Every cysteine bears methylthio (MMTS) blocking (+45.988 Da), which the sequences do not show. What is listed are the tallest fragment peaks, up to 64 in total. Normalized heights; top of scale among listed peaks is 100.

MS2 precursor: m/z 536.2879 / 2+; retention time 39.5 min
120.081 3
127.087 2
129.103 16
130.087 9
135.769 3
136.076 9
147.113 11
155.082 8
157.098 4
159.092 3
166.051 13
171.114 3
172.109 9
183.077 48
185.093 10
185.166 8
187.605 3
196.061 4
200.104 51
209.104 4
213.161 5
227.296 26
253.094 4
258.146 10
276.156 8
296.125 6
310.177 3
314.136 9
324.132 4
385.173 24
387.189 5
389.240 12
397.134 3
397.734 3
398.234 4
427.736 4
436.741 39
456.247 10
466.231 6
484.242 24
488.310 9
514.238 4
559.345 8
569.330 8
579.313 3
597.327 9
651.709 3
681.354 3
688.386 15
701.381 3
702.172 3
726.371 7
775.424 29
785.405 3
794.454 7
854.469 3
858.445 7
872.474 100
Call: AQPSEAVLEK [firm]
Modifications: none
Chemical formula: C46H78N12O17
Precursor error: +0.4 ppm
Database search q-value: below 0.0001
Precursor neutral mass: 1070.561 Da
Labelled peaks:
147.113,y1
276.156,y2
389.240,y3
488.310,y4
559.345,y5
688.386,y6
775.424,y7
872.474,y8
436.741,y8^2+
200.104,b2
129.103,y1-H2O
130.087,y1-NH3
258.146,y2-H2O
854.469,y8-H2O
427.736,y8-H2O^2+
183.077,b2-NH3
172.109,a2
157.098,int(PS-CO)
171.114,int(AV)
185.093,int(PS)
185.166,int(VL-CO)
213.161,int(VL)
296.125,int(PSE-H2O)
314.136,int(PSE)
385.173,int(PSEA)
387.189,int(SEAV)
484.242,int(PSEAV)
597.327,int(PSEAVL)

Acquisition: Biological source: Arabidopsis thaliana. Experimental condition: strain: Col-0; material: seedlings, 7-day-old; extract: streptavidin pull-down of biotinylated proteins, on-bead trypsin digest. The protease here was trypsin. How were the spectra acquired? On Orbitrap Exploris 480, using HCD.